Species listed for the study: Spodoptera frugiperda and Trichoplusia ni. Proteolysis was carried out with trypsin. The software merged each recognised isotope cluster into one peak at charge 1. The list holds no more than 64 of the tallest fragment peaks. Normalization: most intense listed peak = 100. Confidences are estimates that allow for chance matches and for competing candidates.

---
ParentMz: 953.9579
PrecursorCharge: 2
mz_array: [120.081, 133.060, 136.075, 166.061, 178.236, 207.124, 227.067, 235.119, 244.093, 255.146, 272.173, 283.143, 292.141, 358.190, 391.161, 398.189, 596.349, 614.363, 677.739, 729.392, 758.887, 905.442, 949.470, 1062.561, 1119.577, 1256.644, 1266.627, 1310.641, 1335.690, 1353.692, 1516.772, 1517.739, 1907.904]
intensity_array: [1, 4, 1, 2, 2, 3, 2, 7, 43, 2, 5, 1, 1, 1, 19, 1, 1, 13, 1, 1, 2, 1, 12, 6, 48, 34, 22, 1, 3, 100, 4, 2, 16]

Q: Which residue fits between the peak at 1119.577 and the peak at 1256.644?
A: The spacing of 137.067 matches histidine (H), whose residue mass is 137.059.

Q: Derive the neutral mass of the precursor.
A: 1905.901 Da, the result of (m/z minus 1.00728) times 2.

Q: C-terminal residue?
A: R = arginine.

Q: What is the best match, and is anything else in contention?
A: DQFYPHGLGYDQTLPR
Assignment confidence: 99%
Could also be: none found

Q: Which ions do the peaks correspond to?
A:
120.081  Imm-F
136.075  Imm-Y
207.124  internal-PH-CO
227.067  b2-NH3
235.119  internal-PH
244.093  b2
255.146  y2-NH3
272.173  y2
292.141  internal-PHG
391.161  b3
596.349  y5-H2O
614.363  y5
729.392  y6
758.887  y13++
949.470  y8
1062.561  y9
1119.577  y10
1256.644  y11
1335.690  y12-H2O
1353.692  y12
1516.772  y13

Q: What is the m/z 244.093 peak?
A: m/z 244.093 is assigned as b2, that is, the first 2 residues (DQ), charge 1+.